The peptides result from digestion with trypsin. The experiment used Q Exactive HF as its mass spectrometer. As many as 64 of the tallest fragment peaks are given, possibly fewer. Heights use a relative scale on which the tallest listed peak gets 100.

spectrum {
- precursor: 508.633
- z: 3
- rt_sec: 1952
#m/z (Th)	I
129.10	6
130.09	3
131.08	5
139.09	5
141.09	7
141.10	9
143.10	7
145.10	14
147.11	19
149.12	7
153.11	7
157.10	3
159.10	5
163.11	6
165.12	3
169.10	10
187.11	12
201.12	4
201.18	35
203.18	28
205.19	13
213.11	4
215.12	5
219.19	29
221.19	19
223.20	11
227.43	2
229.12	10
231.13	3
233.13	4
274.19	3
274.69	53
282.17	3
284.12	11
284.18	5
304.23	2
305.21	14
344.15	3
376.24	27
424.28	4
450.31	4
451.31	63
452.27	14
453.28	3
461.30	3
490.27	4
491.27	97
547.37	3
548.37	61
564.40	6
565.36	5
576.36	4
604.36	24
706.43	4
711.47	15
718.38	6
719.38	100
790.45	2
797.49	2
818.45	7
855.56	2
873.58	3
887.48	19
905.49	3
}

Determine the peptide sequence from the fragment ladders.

The precursor sits at m/z 508.633 with charge 3+, so the neutral mass is 1522.877 Da.

y ions: C-terminus first, starting mass water plus a proton (19.018):
y1 451.31: +432.29 = K(+304.21)
y2 548.37: +97.06 = P
y4 706.43: +158.06 = tentatively A + S, or G + T, order unknown
What remains between the final y ion and the whole peptide (MH+)? 817.45 = a gap that this step does not resolve

b series | from N-terminus | start H+ (1.007):
b1 376.24: +375.23 = A with the terminal +304.21
b2 491.27: +115.03 = D
b3 604.36: +113.09 = L/I
b4 719.38: +115.02 = D
b5 818.45: +99.07 = V
b6 905.49: +87.04 = S
Whole peptide (MH+, less water) minus the last b ion: 600.38 = a gap that this step does not resolve

From b 905.49, y 548.37 and the neutral mass: 71.03 = A

The peptide in the match is [iTRAQ8plex]-ADIDVSAPK[iTRAQ8plex], at 1522.882 Da by calculation. The ladders do not distinguish L from I.

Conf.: 99%
Peak assignments: y1+ +K[iTRAQ8plex] at 451.31, y2+ +P at 548.37, y2++ at 274.69, y4+ +SA at 706.43, b1+ +[iTRAQ8plex]-A at 376.24, b2+ +D at 491.27, b3+ +I at 604.36, b4+ +D at 719.38, b5+ +V at 818.45, b6+ +S at 905.49, b6-H2O+ at 887.48, a3+ at 576.36, a5+ at 790.45, internal-AP-CO at 141.10, internal-AP at 169.10, internal-VS at 187.11, internal-DI-CO at 201.12, internal-DI at 229.12, internal-DID at 344.15, tag ion at 305.21